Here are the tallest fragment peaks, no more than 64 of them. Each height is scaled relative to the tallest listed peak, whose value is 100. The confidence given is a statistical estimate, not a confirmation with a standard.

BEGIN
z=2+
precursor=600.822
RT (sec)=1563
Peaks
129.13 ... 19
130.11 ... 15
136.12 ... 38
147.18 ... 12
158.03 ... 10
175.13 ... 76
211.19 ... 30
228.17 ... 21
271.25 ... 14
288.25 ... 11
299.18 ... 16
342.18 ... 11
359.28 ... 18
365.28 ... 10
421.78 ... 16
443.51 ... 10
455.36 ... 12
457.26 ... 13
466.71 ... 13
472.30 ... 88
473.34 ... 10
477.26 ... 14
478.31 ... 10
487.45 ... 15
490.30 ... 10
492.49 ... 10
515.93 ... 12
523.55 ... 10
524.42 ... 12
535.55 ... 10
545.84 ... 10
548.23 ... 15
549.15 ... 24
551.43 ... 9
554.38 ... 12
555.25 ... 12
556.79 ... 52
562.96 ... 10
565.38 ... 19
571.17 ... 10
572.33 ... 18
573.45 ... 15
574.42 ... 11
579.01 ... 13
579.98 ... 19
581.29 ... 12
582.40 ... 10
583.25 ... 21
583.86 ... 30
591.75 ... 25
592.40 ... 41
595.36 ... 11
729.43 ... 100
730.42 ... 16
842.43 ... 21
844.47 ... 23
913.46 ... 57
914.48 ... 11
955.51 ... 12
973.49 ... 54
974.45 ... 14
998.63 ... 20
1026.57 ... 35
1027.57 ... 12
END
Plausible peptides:
  AREDEQLAIR - 99%
Modifications: none; Formula: C49H85N17O18; Calculated monoisotopic mass: 1199.6258 Da; Intensity explained: 53%; Bond coverage: 8 of 9; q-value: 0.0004
Ions assigned: 175.13 [y1+], 288.25 [y2+], 359.28 [y3+], 472.30 [y4+], 729.43 [y6+], 844.47 [y7+], 973.49 [y8+], 487.45 [y8++], 565.38 [y9++], 228.17 [b2+], 842.43 [b7+], 913.46 [b8+], 1026.57 [b9+], 955.51 [y8-H2O+], 211.19 [b2-NH3+], 583.25 [b5-H2O+], 365.28 [y6++ or b6++], 455.36 [y4-NH3+ or b4-NH3+], 591.75 [prec-H2O++], 473.34 [y4+ isotope], 730.42 [y6+ isotope], 914.48 [b8+ isotope], 974.45 [y8+ isotope], 1027.57 [b9+ isotope]

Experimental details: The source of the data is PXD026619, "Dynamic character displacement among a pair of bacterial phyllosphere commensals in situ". Organisms in this study: Rhizobium sp. Leaf68 and Sphingomonas sp. Leaf257. Cell pellets lysed in urea with sonication, reduced, alkylated, trypsin digested, C18 desalted; analysed by nanoUPLC on Orbitrap Fusion Tribrid, 3% ACN/0.1% FA resolubilization. Proteins were digested with trypsin. MS instrument: Orbitrap Fusion | fragmentation: HCD. Expect fragment mass errors of up to 0.5 m/z.